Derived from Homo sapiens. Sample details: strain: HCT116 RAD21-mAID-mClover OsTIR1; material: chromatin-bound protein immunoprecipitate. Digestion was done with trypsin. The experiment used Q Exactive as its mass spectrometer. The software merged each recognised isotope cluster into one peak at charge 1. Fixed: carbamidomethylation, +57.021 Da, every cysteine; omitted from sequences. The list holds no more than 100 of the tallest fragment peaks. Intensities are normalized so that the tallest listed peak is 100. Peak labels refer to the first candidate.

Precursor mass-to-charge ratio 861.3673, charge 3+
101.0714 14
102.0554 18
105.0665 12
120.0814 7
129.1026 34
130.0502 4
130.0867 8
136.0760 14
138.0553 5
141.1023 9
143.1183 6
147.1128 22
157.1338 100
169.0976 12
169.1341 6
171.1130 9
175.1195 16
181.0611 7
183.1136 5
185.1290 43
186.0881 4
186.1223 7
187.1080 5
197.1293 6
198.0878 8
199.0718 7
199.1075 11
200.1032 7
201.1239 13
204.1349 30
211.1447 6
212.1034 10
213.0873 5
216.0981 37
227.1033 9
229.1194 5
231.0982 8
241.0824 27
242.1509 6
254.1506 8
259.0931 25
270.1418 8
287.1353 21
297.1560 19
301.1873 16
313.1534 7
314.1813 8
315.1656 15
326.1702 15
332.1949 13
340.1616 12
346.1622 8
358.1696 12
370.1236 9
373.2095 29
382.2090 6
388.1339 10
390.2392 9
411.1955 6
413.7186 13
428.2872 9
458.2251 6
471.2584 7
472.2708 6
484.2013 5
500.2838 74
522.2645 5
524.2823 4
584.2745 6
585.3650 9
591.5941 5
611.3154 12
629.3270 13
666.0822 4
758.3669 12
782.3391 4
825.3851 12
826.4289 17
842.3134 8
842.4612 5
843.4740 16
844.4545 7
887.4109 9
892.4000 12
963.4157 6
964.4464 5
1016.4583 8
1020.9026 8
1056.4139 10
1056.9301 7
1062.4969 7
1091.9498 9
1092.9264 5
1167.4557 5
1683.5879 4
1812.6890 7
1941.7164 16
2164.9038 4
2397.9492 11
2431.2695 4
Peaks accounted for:
y1	147.11
y2	204.13
y3	332.19
y5	500.28
y6	629.33
y6^2+	315.17
y7	758.37
y8	887.41
y9	1016.46
y14^2+	842.31
y15	1812.69
y16	1941.72
y17^2+	1020.90
y18^2+	1056.41
y19^2+	1091.95
y21	2397.95
b2	185.13
b5	471.26
y1-H2O	129.10
y1-NH3	130.09
y2-H2O	186.12
y2-NH3	187.11
y3-H2O	314.18
y6-H2O	611.32
y19-H2O	2164.90
b3-H2O	254.15
b4-H2O	382.21
b6-H2O	524.28
a2	157.13
int AAV	242.15
int SQA	287.14
int PAQ	297.16
int SQAA	358.17
int EEE-H2O	370.12
int EEE	388.13
Q immonium	101.07
E immonium	102.06
Peptide candidates:
#1 ALSQAAVEEEEEEEEEEEPAQGK plus a sodium ion in place of a proton (+21.982 Da), site not determined (probable, 90%)
Species: Homo sapiens | Precursor neutral mass: 2581.080 Da